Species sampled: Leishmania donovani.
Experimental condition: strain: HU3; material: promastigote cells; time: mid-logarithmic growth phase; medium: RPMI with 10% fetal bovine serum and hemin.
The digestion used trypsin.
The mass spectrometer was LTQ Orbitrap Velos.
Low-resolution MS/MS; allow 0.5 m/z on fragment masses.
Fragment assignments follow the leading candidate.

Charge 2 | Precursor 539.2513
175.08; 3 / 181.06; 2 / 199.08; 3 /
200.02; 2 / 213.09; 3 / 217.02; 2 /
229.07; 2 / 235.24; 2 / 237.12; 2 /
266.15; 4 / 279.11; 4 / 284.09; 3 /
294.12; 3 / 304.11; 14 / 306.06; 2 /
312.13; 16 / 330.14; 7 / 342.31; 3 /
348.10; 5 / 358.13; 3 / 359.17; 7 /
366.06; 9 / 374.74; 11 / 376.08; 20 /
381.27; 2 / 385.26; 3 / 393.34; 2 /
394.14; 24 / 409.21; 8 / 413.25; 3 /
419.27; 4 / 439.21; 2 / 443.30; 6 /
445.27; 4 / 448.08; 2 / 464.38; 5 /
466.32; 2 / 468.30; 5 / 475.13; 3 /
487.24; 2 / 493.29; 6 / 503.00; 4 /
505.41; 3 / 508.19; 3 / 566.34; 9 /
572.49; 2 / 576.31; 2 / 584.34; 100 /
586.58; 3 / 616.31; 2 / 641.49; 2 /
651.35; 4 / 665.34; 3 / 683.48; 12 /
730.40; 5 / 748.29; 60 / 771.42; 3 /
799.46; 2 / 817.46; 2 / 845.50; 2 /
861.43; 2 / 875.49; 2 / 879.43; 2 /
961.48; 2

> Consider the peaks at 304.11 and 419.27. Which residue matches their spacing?
The gap is 115.16, which matches aspartate (D), residue mass 115.03.

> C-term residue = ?
R = arginine.

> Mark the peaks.
y1 +R = 175.08, y2 +E = 304.11, y3 +D = 419.27, y5 +MT = 651.35, y6 +P = 748.29, y6++ = 374.74, b2 +ES = 217.02, b3 +I = 330.14, y6-H2O = 730.40, b2-H2O = 199.08, b3-H2O = 312.13, b4-H2O = 409.21

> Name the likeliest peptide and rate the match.
#1 ESIPMTDER | high, 99%

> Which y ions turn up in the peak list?
y1, y2, y3, y5 and y6.

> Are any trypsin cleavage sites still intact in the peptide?
None.

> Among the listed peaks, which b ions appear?
b2 and b3.

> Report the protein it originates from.
Protein phosphatase 2C family protein (CGC20_26850, A0A3S7WZ14), residues 77 to 85; the same sequence is also encoded elsewhere (other genes: 2).